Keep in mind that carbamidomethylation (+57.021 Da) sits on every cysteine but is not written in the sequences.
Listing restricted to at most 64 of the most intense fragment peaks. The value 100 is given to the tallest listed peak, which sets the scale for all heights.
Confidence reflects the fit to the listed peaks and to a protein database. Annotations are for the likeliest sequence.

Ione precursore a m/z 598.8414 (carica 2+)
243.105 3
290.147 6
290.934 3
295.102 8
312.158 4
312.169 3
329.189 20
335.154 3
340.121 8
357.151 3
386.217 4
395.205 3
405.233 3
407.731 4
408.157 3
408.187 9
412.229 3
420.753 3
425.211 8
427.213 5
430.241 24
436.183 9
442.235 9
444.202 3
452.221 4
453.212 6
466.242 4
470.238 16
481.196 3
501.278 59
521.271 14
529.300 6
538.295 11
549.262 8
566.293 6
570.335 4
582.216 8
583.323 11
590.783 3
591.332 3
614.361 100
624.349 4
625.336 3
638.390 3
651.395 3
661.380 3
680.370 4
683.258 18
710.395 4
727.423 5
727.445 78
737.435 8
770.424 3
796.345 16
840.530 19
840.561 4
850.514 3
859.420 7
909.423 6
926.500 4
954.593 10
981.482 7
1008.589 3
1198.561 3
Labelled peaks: 243.105 is b3, 312.169 is y3-NH3, 329.189 is y3, 340.121 is b4-NH3, 357.151 is b4, 412.229 is y4-H2O, 430.241 is y4, 452.221 is b5-H2O, 453.212 is b5-NH3, 470.238 is b5, 501.278 is y5, 566.293 is b6-NH3, 570.335 is y11 2+, 583.323 is b6, 614.361 is y6, 727.445 is y7, 840.530 is y8, 1008.589 is y10-NH3
Rank 1: GNANLLIATPGR (high, 99%)
Mods: none
Elemental formula: C51H89N17O16
Precursor error: +0.8 ppm
Bonds covered: 8 of 11
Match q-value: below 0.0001
Precursor neutral mass: 1195.668 Da
Stretches of unproven order: N2-A3, P10-R12
Probable second peptide in the scan: FAALLTSCCR (2+, m/z 599.79): 290.147 is b3, 582.216 is y4, 683.258 is y5, 796.345 is y6, 909.423 is y7

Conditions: The biological source of the sample is Schizosaccharomyces pombe 927. Experimental condition: material: mitochondria; extract: anti-cMyc immunoprecipitate. Proteins were digested with trypsin. Recorded on timsTOF Pro.